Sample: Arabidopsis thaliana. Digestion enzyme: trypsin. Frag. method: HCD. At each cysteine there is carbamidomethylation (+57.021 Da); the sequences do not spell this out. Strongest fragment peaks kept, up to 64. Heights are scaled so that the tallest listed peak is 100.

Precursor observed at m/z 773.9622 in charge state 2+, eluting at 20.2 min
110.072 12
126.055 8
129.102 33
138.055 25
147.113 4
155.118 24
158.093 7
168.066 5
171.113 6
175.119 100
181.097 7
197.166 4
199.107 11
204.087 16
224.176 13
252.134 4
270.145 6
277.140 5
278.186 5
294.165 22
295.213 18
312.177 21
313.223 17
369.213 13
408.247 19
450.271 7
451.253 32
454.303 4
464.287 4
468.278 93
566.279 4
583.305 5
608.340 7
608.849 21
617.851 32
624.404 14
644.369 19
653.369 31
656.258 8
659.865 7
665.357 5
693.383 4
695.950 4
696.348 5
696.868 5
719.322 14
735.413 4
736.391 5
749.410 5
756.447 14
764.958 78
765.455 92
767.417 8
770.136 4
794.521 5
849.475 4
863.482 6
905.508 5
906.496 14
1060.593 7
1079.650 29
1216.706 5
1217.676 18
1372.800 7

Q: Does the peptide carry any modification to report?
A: No, nothing to report.

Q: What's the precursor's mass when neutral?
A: 1545.910 Da. Working: subtract the proton mass 1.00728 from the m/z, then multiply by 2.

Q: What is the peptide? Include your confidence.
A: KLAPTIGIAVDHRR - very high

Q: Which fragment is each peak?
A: {"175.119": "y1", "468.278": "y3", "765.455": "parent-NH3(2+)", "764.958": "parent-H2O(2+)", "451.253": "y3-NH3", "617.851": "y11(2+)", "653.369": "y12(2+)", "1079.650": "b11", "294.165": "internal HR", "608.849": "b12(2+)", "644.369": "y12-H2O(2+)", "1217.676": "y11-NH3", "295.213": "b3-H2O", "313.223": "b3", "906.496": "y8-NH3", "624.404": "b6", "224.176": "b2-H2O", "369.213": "internal PTIG", "110.072": "imm H", "199.107": "internal PT", "1372.800": "b13", "450.271": "y3-H2O", "181.097": "internal PT-H2O", "158.093": "y1-NH3", "270.145": "internal APT", "171.113": "internal IG", "736.391": "y6-NH3", "1216.706": "b12", "665.357": "y5-NH3", "583.305": "y4", "905.508": "y8-H2O", "794.521": "b8", "252.134": "internal APT-H2O", "566.279": "y4-NH3", "849.475": "y7-NH3", "735.413": "y6-H2O"}

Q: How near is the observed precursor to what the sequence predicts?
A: The calculated m/z comes out at 773.9624, for an error of -0.3 ppm.

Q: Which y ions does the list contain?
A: y1, y3, y4, y11 and y12.